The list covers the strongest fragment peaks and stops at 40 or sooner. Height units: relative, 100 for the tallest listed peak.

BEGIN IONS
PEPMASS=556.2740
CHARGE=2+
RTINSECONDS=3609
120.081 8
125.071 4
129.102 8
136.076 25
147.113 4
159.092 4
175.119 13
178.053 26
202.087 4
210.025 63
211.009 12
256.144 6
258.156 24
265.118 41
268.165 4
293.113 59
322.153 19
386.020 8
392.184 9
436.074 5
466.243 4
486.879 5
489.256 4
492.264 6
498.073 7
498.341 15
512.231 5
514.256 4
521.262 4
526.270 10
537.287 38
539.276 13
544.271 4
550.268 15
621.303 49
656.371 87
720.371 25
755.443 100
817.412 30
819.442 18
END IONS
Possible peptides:
1) YEVVALDM(ox)R (0.99)
Modifications: oxidation on M8
Theoretical neutral mass: 1110.5379 Da
From protein: AB hydrolase-1 domain-containing protein (CHLRE_12g540550v5, A0A2K3D6X9)
Location: 130-138
Taxon: Chlamydomonas reinhardtii
Precursor neutral mass: 1110.533 Da
Order not fixed by the main ion series: Y1-E2, L6-D7
Fragment assignments: 175.119 [y_1] | 322.153 [y_2] | 550.268 [y_4] | 621.303 [y_5] | 720.371 [y_6] | 819.442 [y_7] | 293.113 [b_2] | 392.184 [b_3] | 258.156 [y_2-CH4SO] | 656.371 [y_6-CH4SO] | 755.443 [y_7-CH4SO] | 544.271 [b_5-H2O] | 265.118 [a_2] | 136.076 [immonium Y]

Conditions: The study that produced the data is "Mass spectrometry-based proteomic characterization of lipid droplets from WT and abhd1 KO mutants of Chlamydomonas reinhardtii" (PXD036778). The sample material stems from Chlamydomonas reinhardtii. Experimental condition: material: isolated lipid droplets; treatment: nitrogen starvation; genotype: wild type. Peptides were generated by digestion with trypsin. Acquired on Q Exactive HF.